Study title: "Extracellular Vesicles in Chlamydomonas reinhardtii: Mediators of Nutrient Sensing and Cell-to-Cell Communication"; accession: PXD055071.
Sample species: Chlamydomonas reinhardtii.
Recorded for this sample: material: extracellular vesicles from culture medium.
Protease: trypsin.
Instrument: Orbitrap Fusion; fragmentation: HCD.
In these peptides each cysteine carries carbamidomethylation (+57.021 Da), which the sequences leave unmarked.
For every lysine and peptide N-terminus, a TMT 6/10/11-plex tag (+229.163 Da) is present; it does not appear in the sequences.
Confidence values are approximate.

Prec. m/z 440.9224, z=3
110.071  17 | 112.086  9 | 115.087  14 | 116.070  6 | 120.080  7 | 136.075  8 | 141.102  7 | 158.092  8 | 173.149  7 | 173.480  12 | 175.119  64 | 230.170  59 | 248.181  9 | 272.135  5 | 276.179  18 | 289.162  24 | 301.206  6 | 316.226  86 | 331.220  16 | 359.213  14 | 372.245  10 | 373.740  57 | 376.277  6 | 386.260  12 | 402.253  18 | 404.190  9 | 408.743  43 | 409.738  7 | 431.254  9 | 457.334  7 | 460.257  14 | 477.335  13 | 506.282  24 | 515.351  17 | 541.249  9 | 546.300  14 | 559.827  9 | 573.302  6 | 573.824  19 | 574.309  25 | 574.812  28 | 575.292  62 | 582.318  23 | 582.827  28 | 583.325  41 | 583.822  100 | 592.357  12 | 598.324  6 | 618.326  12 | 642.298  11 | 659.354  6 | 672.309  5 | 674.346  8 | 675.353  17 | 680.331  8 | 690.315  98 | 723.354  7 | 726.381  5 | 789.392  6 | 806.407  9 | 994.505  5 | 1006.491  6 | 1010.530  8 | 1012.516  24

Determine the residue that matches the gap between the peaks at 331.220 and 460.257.
The spacing of 129.037 matches glutamate (E), whose residue mass is 129.043.

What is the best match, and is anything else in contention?
TEDDVKR - confident

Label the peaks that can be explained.
112.086 immonium R-NH3, 158.092 y1-NH3, 175.119 y1, 230.170 intact tag, 316.226 y3^2, 331.220 b1, 373.740 y4^2, 431.254 y5^2, 460.257 b2, 515.351 y2-NH3, 573.824 b6^2, 575.292 b3, 672.309 b4-H2O, 690.315 b4, 789.392 b5